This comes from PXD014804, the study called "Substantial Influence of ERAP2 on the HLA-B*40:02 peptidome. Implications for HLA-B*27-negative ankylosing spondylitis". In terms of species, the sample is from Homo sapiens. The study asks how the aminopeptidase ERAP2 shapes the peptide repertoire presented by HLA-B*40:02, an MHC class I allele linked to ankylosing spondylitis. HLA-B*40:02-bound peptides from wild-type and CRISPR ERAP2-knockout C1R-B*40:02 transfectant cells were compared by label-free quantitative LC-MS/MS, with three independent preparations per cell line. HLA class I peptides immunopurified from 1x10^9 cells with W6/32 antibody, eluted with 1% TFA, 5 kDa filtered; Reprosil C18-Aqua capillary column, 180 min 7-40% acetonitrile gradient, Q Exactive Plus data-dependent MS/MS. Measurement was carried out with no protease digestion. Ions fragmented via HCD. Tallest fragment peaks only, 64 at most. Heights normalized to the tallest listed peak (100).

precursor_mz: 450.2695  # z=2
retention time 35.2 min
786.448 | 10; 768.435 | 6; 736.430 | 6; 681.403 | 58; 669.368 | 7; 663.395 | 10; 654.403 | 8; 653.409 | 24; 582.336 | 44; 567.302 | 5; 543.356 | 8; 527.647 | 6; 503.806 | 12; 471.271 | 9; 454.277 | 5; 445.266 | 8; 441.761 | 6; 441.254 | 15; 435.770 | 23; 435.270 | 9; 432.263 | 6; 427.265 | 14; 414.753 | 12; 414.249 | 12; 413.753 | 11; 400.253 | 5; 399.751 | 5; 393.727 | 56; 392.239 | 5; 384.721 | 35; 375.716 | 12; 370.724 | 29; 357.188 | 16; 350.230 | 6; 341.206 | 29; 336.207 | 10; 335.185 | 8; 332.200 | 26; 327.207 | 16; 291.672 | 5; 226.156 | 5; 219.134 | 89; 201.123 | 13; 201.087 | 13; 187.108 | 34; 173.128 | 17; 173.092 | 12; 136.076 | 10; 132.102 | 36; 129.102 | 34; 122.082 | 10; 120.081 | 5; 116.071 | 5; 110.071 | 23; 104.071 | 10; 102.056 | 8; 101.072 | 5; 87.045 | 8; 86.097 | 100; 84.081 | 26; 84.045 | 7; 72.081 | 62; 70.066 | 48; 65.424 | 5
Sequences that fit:
1. AERPKVSL, 99%
Formula: C39H70N12O12 | Calculated mass: 898.5236 Da | Precursor error: +0.9 ppm | Share of listed intensity explained: 63% | From protein: E3 ubiquitin-protein ligase Jade-2 (JADE2, Q9NQC1) | Residues: 736-743 | Protein's organism: Homo sapiens | Residues whose order the peaks leave open: P4-K5
Marked peaks:
- 132.10: y(1)+
- 219.13: y(2)+
- 543.36: y(5)+
- 350.23: y(6)++
- 414.75: y(7)++
- 201.09: b(2)+
- 357.19: b(3)+
- 582.34: b(5)+
- 291.67: b(5)++
- 681.40: b(6)+
- 341.21: b(6)++
- 768.44: b(7)+
- 384.72: b(7)++
- 201.12: y(2)-H2O+
- 663.40: b(6)-H2O+
- 332.20: b(6)-H2O++
- 375.72: b(7)-H2O++
- 173.09: a(2)+
- 653.41: a(6)+
- 187.11: int(VS)
- 226.16: int(PK)
- 70.07: Imm-P
- 72.08: Imm-V
- 84.05: Imm-E-H2O
- 84.08: Imm-K-NH3
- 86.10: Imm-L/I
- 102.06: Imm-E